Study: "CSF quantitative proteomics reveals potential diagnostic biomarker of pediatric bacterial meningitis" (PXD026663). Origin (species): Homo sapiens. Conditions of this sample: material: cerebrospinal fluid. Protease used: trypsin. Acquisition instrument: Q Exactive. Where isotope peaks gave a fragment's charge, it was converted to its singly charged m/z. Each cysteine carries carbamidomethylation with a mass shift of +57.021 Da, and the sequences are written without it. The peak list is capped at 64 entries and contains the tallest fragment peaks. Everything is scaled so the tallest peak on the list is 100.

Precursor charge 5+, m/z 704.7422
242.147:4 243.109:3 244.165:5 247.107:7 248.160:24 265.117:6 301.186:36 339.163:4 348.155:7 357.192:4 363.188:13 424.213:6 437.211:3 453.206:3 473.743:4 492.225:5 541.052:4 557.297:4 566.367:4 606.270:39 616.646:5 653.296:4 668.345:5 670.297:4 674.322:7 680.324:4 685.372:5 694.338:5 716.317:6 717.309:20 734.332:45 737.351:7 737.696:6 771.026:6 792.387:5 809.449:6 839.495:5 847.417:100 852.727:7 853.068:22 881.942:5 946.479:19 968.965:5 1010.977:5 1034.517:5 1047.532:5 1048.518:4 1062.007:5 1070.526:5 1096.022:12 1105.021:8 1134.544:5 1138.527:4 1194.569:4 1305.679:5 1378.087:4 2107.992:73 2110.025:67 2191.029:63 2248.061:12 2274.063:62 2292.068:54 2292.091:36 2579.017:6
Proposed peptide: GIWLLHCHVTDHIHAGMETTYTVLQNEDTK
Probability correct: 0.90
Modifications: only the fixed ones
Elemental formula: C154H235N43O48S2
Matched intensity: 54%
Protein match: Ceruloplasmin (CP, P00450)
Position in protein: 1034-1063
Species: Homo sapiens
Measured neutral mass: 3518.675 Da
Cleavage: one end was not made by the enzyme
Order taken from the database: G1-W3, L4-G16, M17-E18, T20-Y21, T29-K30
Explained peaks:
242.147	int. LQ
243.109	int. QN
247.107	int. TY-H2O
248.160	y2
265.117	int. TY
357.192	b3
363.188	y3
424.213	y7++
453.206	int. HVTD
473.743	y8++
492.225	y4
606.270	y5
616.646	b16+++
716.317	y6-H2O
717.309	y6-NH3
734.332	y6
847.417	y7
946.479	y8
1047.532	y9
1096.022	b19-H2O++
1105.021	b19++
2107.992	b18
2191.029	b19-H2O
2292.091	b20-H2O